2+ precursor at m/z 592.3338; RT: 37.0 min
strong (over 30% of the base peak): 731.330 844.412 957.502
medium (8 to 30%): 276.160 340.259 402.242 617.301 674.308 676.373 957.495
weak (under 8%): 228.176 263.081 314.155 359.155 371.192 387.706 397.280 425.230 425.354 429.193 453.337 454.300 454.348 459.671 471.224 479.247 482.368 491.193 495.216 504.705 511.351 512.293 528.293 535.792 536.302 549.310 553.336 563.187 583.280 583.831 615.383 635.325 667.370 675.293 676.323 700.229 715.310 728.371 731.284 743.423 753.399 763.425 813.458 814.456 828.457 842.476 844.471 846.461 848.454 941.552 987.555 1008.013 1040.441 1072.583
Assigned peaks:
y6: 674.31
y7: 731.33
y8: 844.41
y9: 957.50
y9²⁺: 479.25
y10²⁺: 535.79
b3: 340.26
b4: 453.34
precursor-NH3²⁺: 583.83
int. LILG: 397.28
Interpretation: LLILGGPEDTR (99%)
PTMs: none
Molecular formula: C52H90N14O17
Calculated mass: 1182.6608 Da
Share of listed intensity explained: 57%
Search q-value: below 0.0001
Protein match: ADP-heptose--LPS heptosyltransferase (CCNA_00390, A0A0H3C4G4)
Position in protein: 198-208
Taxon: Caulobacter vibrioides
Observed mass: 1182.653 Da
Order not fixed by the main ion series: G6-R11

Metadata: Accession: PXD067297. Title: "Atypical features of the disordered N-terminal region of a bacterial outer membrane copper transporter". The biological source of the sample is Caulobacter vibrioides NA1000. Recorded for this sample: strain: NA1000; medium: PYE. Proteolytic enzyme: trypsin. Recorded on timsTOF Pro.